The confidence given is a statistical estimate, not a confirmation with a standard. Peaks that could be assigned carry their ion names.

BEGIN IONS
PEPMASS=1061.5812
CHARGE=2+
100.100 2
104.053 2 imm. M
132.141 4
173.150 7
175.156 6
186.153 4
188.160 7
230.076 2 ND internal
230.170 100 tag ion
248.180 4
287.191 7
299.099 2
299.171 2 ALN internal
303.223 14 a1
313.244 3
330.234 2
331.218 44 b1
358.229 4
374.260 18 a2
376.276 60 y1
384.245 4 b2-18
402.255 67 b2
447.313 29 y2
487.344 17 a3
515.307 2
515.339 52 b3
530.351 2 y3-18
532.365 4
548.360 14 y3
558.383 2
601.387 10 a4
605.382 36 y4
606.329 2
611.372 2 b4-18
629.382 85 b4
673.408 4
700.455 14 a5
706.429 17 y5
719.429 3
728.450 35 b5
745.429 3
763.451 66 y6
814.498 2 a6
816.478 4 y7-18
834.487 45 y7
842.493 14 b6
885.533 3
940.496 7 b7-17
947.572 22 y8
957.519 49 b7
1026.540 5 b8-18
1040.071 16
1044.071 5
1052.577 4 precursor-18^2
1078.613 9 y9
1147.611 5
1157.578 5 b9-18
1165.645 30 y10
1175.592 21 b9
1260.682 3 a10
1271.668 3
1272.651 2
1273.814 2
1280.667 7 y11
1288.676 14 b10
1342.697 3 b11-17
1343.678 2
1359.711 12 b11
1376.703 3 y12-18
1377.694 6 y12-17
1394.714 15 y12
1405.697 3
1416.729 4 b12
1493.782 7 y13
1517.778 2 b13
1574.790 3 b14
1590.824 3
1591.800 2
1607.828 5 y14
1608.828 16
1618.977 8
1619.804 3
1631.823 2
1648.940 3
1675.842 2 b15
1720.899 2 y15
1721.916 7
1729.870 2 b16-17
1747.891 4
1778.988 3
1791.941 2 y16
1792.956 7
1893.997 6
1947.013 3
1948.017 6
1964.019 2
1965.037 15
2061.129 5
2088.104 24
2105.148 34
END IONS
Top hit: (tmt)-TALNVNDSMLAGTGTAK(tmt) (prob. 99%)
Modified residues: a TMT 6/10/11-plex tag on the N-terminus and a TMT 6/10/11-plex tag on K17
Chemical formula: C84[13C]8H158N22[15N]2O30S
Calculated monoisotopic mass: 2121.1505 Da
Error: -1.3 ppm
Share of listed intensity explained: 79%
Order not fixed by the main ion series: none

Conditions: Sample from Staphylococcus aureus. The enzyme used for digestion was trypsin. Note that the instrument was Q Exactive.